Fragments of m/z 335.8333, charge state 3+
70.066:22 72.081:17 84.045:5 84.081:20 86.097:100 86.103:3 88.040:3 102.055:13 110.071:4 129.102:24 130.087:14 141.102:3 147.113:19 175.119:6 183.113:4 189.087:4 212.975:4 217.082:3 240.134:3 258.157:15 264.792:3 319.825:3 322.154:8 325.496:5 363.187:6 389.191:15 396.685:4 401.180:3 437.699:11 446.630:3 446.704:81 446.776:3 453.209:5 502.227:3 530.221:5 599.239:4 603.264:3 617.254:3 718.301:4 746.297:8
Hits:
1) LDREESEK, probability 0.95
Theoretical neutral mass: 1004.4775 Da | Mass error: +0.6 ppm | Measured neutral mass: 1004.478 Da | Order taken from the database: R3-E5, S6-E7
Annotation: Imm-E-H2O 84.045; Imm-K-NH3 84.081; Imm-L/I 86.097; Imm-D 88.040; Imm-E 102.055; y1-H2O 129.102; y1-NH3 130.087; y1 147.113; ES-CO internal 189.087; ES internal 217.082; b5(2+) 322.154; y3 363.187; y6(2+) 389.191; DRE internal 401.180; y7-H2O(2+) 437.699; y7(2+) 446.704; REES internal 502.227; DREE internal 530.221; y5-H2O 603.264

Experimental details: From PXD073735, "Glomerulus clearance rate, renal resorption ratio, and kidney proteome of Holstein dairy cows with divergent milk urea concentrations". The biological material was derived from Bos taurus. Sample conditions: strain: German Holstein; material: kidney cortex and medulla; medium: total mixed ration, 15% crude protein. The digesting enzyme was trypsin. The peptides were measured on Q Exactive HF.